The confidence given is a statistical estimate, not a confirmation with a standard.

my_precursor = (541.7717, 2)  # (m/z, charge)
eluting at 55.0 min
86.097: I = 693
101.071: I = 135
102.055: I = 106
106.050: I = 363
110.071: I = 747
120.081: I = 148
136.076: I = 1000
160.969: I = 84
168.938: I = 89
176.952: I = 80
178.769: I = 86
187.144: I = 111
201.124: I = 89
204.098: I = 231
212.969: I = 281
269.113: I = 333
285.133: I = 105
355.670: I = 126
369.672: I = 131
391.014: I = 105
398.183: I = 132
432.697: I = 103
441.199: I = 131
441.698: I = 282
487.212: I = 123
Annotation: 106.050 y_1+ +S; 269.113 y_2+ +Y; 487.212 b_6+; 86.097 imm(L/I); 102.055 imm(E); 136.076 imm(Y)
First choice: GGGSEVITIYS
Estimated confidence: 0.90
Elemental formula: C47H75N11O18
Bond coverage: 3 of 10
Neutral mass: 1081.529 Da

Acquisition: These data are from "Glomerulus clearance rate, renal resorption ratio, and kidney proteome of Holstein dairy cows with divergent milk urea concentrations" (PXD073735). The sample analysed here came from Bos taurus. Sample conditions: strain: German Holstein; material: kidney cortex and medulla; medium: total mixed ration, 15% crude protein. Enzymatic digestion was performed using trypsin. The mass spectrometer was Q Exactive HF.